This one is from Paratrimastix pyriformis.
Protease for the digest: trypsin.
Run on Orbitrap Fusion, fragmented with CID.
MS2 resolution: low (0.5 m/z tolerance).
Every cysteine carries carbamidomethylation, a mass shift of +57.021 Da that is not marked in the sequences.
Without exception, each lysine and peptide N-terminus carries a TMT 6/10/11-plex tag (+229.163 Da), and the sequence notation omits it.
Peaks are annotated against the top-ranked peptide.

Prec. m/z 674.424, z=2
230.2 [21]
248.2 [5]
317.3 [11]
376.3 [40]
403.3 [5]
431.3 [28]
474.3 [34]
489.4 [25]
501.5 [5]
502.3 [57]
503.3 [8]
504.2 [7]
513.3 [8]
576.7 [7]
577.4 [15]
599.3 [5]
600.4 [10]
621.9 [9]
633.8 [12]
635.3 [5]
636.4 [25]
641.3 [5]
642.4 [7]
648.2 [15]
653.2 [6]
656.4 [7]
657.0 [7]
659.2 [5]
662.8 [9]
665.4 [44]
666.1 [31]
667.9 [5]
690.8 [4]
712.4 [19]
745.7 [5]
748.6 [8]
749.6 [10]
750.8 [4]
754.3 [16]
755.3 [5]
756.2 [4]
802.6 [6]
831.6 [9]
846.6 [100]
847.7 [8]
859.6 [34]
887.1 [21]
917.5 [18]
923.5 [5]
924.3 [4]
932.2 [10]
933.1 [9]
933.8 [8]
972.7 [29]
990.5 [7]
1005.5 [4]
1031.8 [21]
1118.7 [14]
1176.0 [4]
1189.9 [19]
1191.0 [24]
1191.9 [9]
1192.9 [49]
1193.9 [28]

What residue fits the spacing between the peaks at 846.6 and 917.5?
Peak-to-peak difference 70.9; matches alanine (A), residue mass 71.0.

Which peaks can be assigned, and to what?
376.3: y1 +K; 489.4: y2 +L; 636.4: y3 +F; 749.6: y4 +L; 846.6: y5 +P; 917.5: y6 +A; 1031.8: y7 +N; 317.3: b1 +S; 431.3: b2 +N; 502.3: b3 +A; 599.3: b4 +P; 712.4: b5 +L; 859.6: b6 +F; 972.7: b7 +L; 403.3: a2; 474.3: a3; 665.4: prec-H2O²⁺; 503.3: b3 iso1; 750.8: y4 iso1; 847.7: y5 iso1

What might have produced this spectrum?
SNAPLFLK [0.99]

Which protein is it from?
Trafficking protein particle complex subunit 2-like protein (PAPYR_3611, A0ABQ8UP46), residues 11 to 18.

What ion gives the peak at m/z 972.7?
The m/z 972.7 peak is b7, meaning the first 7 residues (SNAPLFL), charge 1+.